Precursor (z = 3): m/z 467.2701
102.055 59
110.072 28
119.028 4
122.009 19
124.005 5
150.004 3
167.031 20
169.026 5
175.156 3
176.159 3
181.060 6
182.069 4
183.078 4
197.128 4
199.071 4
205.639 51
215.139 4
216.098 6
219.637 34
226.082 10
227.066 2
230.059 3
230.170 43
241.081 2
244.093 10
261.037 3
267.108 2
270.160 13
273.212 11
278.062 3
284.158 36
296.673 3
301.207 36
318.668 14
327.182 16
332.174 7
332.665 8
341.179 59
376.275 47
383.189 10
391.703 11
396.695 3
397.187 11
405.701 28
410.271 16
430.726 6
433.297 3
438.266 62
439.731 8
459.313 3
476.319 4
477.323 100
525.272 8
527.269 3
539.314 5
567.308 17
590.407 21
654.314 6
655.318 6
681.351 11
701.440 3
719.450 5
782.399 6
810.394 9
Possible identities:
* [+229.1629]-AHENEITK[+229.1629] (confidence 99%)
Modifications: a TMT 6/10/11-plex tag on the N-terminus and a TMT 6/10/11-plex tag on K8 | Formula: C55[13C]8H104N14[15N]2O19 | Explained intensity: 74% | Cleavages seen: 7 of 7 | Residues whose order the peaks leave open: none
Labelled peaks: {"imm. E": 102.055, "imm. H": 110.072, "internal IT-H2O": 197.128, "internal IT": 215.139, "internal EN-CO": 216.098, "b2++": 219.637, "internal EN-H2O": 226.082, "intact tag": 230.170, "internal EN": 244.093, "internal HE": 267.108, "a1+": 273.212, "b3++": 284.158, "b1+": 301.207, "b4-H2O++": 332.174, "b4-NH3++": 332.665, "b4++": 341.179, "y1+": 376.275, "b5-H2O++": 396.695, "b5-NH3++": 397.187, "b5++": 405.701, "a2+": 410.271, "b2+": 438.266, "y2-H2O+": 459.313, "y2+": 477.323, "a3+": 539.314, "b3+": 567.308, "y3+": 590.407, "b4+": 681.351, "y4-H2O+": 701.440, "y4+": 719.450, "a5+": 782.399, "b5+": 810.394}

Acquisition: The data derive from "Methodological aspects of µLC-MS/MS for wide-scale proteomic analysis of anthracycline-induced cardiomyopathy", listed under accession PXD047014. Sample origin: Oryctolagus cuniculus. Conditions of this sample: strain: New Zealand White; material: left ventricular myocardium; tmt channels: daunorubicin-treated and saline control, 3 animals each. Protease: trypsin. Recorded with HCD fragmentation (instrument: Q Exactive).